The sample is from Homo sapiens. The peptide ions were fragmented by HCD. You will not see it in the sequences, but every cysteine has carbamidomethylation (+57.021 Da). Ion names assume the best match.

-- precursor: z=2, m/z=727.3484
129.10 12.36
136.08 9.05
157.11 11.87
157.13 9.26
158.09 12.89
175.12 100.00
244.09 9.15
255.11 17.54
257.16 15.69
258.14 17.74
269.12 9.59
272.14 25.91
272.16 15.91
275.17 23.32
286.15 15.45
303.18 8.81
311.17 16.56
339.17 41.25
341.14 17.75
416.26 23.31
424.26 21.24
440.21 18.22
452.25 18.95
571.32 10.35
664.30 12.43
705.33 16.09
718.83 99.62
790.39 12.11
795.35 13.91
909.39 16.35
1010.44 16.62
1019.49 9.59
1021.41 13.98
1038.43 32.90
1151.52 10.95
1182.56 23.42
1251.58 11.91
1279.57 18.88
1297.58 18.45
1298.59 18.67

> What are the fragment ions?
  136.08 imm. Y
  157.11 y1-H2O+
  158.09 y1-NH3+
  175.12 y1+
  244.09 int NE
  255.11 b2-NH3+
  272.14 b2+
  286.15 y2-NH3+
  303.18 y2+
  416.26 y3+
  664.30 b5+
  718.83 parent-NH3++
  790.39 y6+
  795.35 b6+
  909.39 b7+
  1010.44 a8+
  1019.49 y8+
  1021.41 b8-NH3+
  1038.43 b8+
  1151.52 b9+
  1182.56 y9+
  1251.58 a10+
  1279.57 b10+
  1297.58 y10+
  1298.59 y10+ isotope

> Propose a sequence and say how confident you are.
RDYTQMNELQR
How sure: 0.99

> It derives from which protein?
Glutathione peroxidase 1 (GPX1, P07203), residues 54 to 64.

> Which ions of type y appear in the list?
y1, y2, y3, y6, y8, y9 and y10.

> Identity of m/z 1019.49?
The ion y8+ gives the peak at m/z 1019.49; it corresponds to the last 8 residues (TQMNELQR), charge 1+.

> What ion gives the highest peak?
The ion observed at m/z 175.12 is y1+. It represents the last residue (R), charge 1+.